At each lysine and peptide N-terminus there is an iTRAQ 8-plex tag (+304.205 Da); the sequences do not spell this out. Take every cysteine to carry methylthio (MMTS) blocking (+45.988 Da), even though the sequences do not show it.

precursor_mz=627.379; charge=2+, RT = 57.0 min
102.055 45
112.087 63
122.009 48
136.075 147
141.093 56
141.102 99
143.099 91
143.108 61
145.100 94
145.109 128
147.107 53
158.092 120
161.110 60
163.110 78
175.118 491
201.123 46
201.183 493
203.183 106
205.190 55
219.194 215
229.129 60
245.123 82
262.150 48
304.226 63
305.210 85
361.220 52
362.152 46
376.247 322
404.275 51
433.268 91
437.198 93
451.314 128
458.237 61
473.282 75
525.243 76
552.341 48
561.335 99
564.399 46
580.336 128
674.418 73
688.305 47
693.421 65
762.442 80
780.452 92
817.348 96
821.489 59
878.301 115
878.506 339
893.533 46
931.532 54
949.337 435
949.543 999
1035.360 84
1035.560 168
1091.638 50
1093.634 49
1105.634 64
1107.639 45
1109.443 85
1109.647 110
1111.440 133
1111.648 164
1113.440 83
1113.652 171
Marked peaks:
112.087: imm(R-NH3)
158.092: y1-NH3
175.118: y1
245.123: y2-NH3
262.150: y2
305.210: cleaved tag
361.220: y3
376.247: b1
433.268: b2
552.341: a3
561.335: y5
580.336: b3
674.418: y6
693.421: b4
762.442: b5-H2O
780.452: b5
821.489: y7
878.506: y8
893.533: b6
Rank 1: AGFISLVSR
Confidence in the match: high, 99%
Modifications: only the fixed ones | Chemical formula: C50[13C]7H96N15[15N]O15 | Monoisotopic mass: 1252.7446 Da | Explained intensity: 30% | Bonds covered: 8 of 8 | Protein match: UTP--glucose-1-phosphate uridylyltransferase (CFC21_046993, A0A9R1H801) | Location: 31-39 | Precursor neutral mass: 1252.743 Da
Likely interfering peptide: ACYECLR, 2+, precursor 627.28. Ions: y3 437.198, b2 525.243, b3 688.305, b4 817.348, y6 878.301

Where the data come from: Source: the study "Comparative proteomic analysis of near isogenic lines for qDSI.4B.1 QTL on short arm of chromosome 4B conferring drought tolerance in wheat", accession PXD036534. In terms of species, the sample is from Triticum aestivum. Sample details: strain: near-isogenic line pair qDSI.4B.1-8; material: flag leaf; time: 7 days after anthesis; fraction: 8. Digestion: trypsin. Instrument for these spectra: Q Exactive HF.